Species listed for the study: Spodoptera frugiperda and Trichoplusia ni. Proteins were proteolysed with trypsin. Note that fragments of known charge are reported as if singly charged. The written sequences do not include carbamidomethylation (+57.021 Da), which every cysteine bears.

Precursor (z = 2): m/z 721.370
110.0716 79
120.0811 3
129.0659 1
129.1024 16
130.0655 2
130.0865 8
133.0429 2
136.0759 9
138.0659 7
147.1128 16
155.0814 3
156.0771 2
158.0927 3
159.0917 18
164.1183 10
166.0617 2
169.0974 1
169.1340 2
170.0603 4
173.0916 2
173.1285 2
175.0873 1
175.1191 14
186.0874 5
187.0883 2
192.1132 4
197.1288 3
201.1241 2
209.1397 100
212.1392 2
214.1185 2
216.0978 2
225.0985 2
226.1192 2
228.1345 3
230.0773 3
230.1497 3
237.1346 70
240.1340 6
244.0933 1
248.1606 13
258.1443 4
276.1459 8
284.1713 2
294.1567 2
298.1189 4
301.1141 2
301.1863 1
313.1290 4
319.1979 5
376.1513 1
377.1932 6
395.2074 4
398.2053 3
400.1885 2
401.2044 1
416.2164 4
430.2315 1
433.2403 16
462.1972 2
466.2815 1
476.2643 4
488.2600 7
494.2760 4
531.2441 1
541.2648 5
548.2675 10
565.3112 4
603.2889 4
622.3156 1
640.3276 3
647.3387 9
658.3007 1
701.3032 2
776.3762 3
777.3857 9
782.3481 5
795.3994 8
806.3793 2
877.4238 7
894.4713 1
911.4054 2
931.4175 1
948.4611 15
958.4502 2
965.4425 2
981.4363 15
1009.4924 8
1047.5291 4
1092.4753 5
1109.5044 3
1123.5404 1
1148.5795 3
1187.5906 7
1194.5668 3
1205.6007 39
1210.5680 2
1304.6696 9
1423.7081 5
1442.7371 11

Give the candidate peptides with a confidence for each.
HVGTVATEVDNATK
How sure: 99%

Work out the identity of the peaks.
147.1128	y1+
248.1606	y2+
319.1979	y3+
433.2403	y4+
548.2675	y5+
647.3387	y6+
776.3762	y7+
877.4238	y8+
948.4611	y9+
1047.5291	y10+
1148.5795	y11+
1205.6007	y12+
1304.6696	y13+
237.1346	b2+
294.1567	b3+
395.2074	b4+
494.2760	b5+
565.3112	b6+
795.3994	b8+
398.2053	b8++
894.4713	b9+
1009.4924	b10+
1123.5404	b11+
1194.5668	b12+
129.1024	y1-H2O+
130.0865	y1-NH3+
230.1497	y2-H2O+
301.1863	y3-H2O+
416.2164	y4-NH3+
531.2441	y5-NH3+
1187.5906	y12-H2O+
276.1459	b3-H2O+
377.1932	b4-H2O+
476.2643	b5-H2O+
777.3857	b8-H2O+
209.1397	a2+
155.0814	AT-H2O internal
158.0927	NA-CO internal
173.0916	AT internal
173.1285	TV-CO internal
186.0874	NA internal
201.1241	TV internal
230.0773	DN internal
240.1340	VGT-H2O internal
258.1443	VGT internal
301.1141	DNA internal
401.2044	VATE internal
110.0716	imm H